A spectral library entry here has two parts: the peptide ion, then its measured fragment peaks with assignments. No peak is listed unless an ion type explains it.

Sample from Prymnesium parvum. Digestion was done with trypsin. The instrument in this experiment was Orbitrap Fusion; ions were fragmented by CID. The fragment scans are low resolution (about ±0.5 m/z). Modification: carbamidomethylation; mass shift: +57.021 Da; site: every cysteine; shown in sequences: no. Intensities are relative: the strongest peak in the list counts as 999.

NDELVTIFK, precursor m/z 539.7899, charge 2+
<pre>
(531.17, 999) [p-H2O^2]
(508.30, 835) [y4]
(607.42, 655) [y5]
(230.05, 603) [b2]
(849.54, 594) [y7]
(720.50, 517) [y6]
(472.26, 517) [b4]
(571.27, 416) [b5]
(359.14, 390) [b3]
(850.42, 312) [y7 13C]
(721.45, 293) [y6 13C]
(294.22, 265) [y2]
(608.34, 249) [y5 13C]
(509.39, 238) [y4 13C]
(932.47, 215) [b8]
(407.33, 166) [y3]
(554.19, 119) [b5-NH3]
(473.21, 98) [b4 13C]
(767.32, 98) [b7-H2O]
(341.29, 92) [b3-H2O]
</pre>
How sure: 99%

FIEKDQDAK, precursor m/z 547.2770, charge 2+
<pre>
(538.77, 999) [p-H2O^2]
(876.38, 914) [b7]
(218.19, 573) [y2]
(833.47, 472) [y7]
(877.43, 408) [b7 13C]
(539.26, 393) [p-NH3^2]
(233.17, 289) [a2]
(461.26, 243) [y4]
(834.43, 182) [y7 13C]
(633.36, 165) [b5]
(576.24, 162) [y5]
(704.40, 152) [y6]
(231.14, 129) [y4^2]
(261.21, 109) [b2]
(947.47, 90) [b8]
(417.18, 70) [y7^2]
(201.12, 68) [y2-NH3]
(200.16, 65) [y2-H2O]
(333.26, 65) [y3]
(408.25, 60) [y7-H2O^2]
(605.32, 54) [a5]
</pre>
How sure: 99%

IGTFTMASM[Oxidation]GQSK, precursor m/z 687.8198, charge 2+
<pre>
(678.84, 999) [p-H2O^2]
(956.44, 443) [y9]
(653.32, 382) [y6]
(724.27, 309) [y7]
(1228.62, 262) [b12]
(855.40, 235) [y8]
(419.22, 211) [y4 or b4]
(566.27, 207) [y5]
(1229.54, 205) [b12 13C]
(957.46, 194) [y9 13C]
(704.36, 147) [b7-H2O]
(502.21, 107) [b5-H2O]
(602.74, 94) [y11^2]
(654.26, 83) [y6 13C]
(633.28, 78) [b6-H2O]
</pre>
How sure: 98%

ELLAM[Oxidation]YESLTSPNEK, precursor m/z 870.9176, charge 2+
<pre>
(487.26, 999) [y4]
(861.94, 864) [p-H2O^2]
(1167.61, 841) [y10]
(675.42, 810) [y6]
(574.20, 808) [y5 or b5]
(750.17, 358) [y13^2]
(1168.63, 320) [y10 13C]
(848.39, 301) [b7-H2O]
(556.34, 280) [b5-H2O or y5-H2O]
(1149.44, 255) [b10-H2O or y10-H2O]
(1236.53, 251) [b11-H2O]
(1314.55, 230) [y11]
(1004.37, 218) [y9]
(276.31, 206) [y2]
(1066.55, 204) [b9]
(1385.86, 203) [y12]
</pre>
How sure: 99%